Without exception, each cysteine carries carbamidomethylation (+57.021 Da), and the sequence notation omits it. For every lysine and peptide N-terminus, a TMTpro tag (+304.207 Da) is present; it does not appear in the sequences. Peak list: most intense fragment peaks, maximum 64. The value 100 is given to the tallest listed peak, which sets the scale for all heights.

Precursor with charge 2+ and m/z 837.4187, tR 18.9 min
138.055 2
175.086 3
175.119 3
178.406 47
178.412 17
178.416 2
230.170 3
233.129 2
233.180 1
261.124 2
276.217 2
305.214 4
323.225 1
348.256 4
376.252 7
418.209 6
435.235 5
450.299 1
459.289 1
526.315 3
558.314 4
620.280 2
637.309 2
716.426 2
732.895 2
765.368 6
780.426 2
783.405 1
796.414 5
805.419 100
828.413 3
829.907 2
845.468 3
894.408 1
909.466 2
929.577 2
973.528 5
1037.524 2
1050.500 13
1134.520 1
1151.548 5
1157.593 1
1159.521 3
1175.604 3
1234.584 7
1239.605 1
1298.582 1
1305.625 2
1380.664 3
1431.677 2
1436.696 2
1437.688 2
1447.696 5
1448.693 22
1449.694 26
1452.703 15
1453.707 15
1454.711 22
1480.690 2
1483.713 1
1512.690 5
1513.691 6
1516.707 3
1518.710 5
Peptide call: AM[Oxidation]TGVEQW[Oxidation]PYR
Est. probability: 90%
Modified residues: oxidation on M2 and oxidation on W8 | Elemental formula: C68[13C]7H113N17[15N]2O22S | Monoisotopic mass: 1672.8204 Da | Precursor mass error: +1.5 ppm | Share of listed intensity explained: 44% | Backbone bonds with an ion: 8 of 10 | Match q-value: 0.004 | Residues whose order the peaks leave open: G4-V5, P9-Y10
What each peak is:
y1 175.119
intact tag 305.214
a1 348.256
b1 376.252
y3-17 418.209
y3 435.235
b2-64 459.289
y4-17 620.280
y4 637.309
b5-64 716.426
y5 765.368
b5 780.426
precursor-64^2 805.419
precursor-18^2 828.413
b6-64 845.468
y6 894.408
b6 909.466
b7-64 973.528
b7 1037.524
y8 1050.500
y9-17 1134.520
y9 1151.548
b8-64 1175.604
y10-64 1234.584
b8 1239.605
y10 1298.582

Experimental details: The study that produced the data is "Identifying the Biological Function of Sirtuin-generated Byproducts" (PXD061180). The sample was taken from Homo sapiens. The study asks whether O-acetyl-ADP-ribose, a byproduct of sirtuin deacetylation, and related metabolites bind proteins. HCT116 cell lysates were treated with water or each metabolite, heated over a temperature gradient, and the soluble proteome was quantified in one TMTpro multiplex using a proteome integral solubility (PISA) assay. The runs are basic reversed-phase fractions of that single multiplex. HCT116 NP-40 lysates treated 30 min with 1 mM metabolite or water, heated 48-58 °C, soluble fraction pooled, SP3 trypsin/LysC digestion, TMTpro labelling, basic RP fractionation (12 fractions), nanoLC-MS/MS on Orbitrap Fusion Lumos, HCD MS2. Recorded for this sample: strain: HCT116; material: cell lysate; extract: soluble fraction after 48-58 °C heat gradient; multiplexed treatments: water control, O-acetyl-ADP-ribose, ADP-ribose, nicotinamide, NAD, AMP (1 mM each). Digest: trypsin. Acquisition: HCD on Orbitrap Fusion Lumos.